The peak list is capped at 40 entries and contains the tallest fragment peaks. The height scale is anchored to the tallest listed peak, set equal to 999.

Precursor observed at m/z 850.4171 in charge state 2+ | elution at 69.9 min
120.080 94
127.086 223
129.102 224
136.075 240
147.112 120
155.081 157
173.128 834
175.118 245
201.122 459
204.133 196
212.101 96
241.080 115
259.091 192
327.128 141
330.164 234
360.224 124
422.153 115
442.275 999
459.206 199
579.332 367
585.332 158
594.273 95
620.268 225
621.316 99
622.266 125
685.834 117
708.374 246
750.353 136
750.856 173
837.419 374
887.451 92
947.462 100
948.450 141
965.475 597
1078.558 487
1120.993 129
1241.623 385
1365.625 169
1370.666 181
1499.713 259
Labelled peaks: y1+ (175.118), y4+ (442.275), y5+ (579.332), y6+ (708.374), y7+ (837.419), y8+ (965.475), y9+ (1078.558), y10+ (1241.623), y10++ (621.316), y11+ (1370.666), y11++ (685.834), y12+ (1499.713), y12++ (750.353), b2+ (201.122), b3+ (330.164), b4+ (459.206), b5+ (622.266), y8-H2O+ (947.462), y8-NH3+ (948.450), a2+ (173.128), a5+ (594.273), int PG-CO (127.086), int PG (155.081), int EE-H2O (241.080), int EE (259.091), int EEY (422.153), imm. Y (136.075), y12++ isotope (750.856)
Proposed sequence: TVEEYLQEEHPGLR
Posterior probability: 0.99
Other candidates: nothing close
PTMs: none | Calculated mass: 1698.8213 Da | Precursor error: -1.0 ppm | Source protein: Uncharacterized LOC115588455 (LOC115588455, A0A671TVD5)

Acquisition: Sample organism: Sparus aurata. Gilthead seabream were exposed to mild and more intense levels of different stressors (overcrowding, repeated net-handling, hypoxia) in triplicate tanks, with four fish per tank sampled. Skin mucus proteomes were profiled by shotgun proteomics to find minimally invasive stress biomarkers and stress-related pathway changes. Skin mucus diluted, solubilised with DTT/EDTA buffer, cleaned up with a 2D clean-up kit, SP3 preparation, trypsin/LysC digestion; nanoLC C18 (50 cm) on Q Exactive, positive DDA top-10 HCD. Sample details: material: skin mucus; treatment: hypoxia. Proteolysis: trypsin. Note that the instrument was Q Exactive.